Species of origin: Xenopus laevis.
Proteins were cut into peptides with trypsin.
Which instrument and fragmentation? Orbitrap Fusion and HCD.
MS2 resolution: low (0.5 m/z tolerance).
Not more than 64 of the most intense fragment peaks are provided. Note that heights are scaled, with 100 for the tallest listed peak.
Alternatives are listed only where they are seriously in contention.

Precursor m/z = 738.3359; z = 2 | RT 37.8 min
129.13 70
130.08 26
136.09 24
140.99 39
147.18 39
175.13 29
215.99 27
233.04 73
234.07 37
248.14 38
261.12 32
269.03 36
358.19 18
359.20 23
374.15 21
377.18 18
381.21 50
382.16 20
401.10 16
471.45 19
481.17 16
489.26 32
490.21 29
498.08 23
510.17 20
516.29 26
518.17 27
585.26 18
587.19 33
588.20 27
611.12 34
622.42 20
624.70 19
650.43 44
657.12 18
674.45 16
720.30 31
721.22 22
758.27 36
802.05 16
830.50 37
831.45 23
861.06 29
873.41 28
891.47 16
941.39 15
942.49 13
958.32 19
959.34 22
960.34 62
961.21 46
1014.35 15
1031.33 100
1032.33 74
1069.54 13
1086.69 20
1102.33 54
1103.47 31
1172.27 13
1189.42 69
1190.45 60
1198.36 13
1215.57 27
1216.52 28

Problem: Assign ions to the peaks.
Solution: y1-H2O = 129.13, b2-H2O = 140.99, y1 = 147.18, y2-H2O = 215.99, b3-H2O = 269.03, b4 = 374.15, y3 = 381.21, b6-H2O = 498.08, y4 = 510.17, b6 or y9 2+ = 516.29, b7-H2O = 585.26, y5 = 611.12, y6 = 758.27, y7 = 873.41, y8 = 960.34, y8 M+1 = 961.21, y9-NH3 = 1014.35, y9 = 1031.33, y9 M+1 = 1032.33, y10 = 1102.33, y10 M+1 = 1103.47, y11 = 1189.42, y11 M+1 = 1190.45

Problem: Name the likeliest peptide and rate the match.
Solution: GTQSAASDFTEFSK, 99%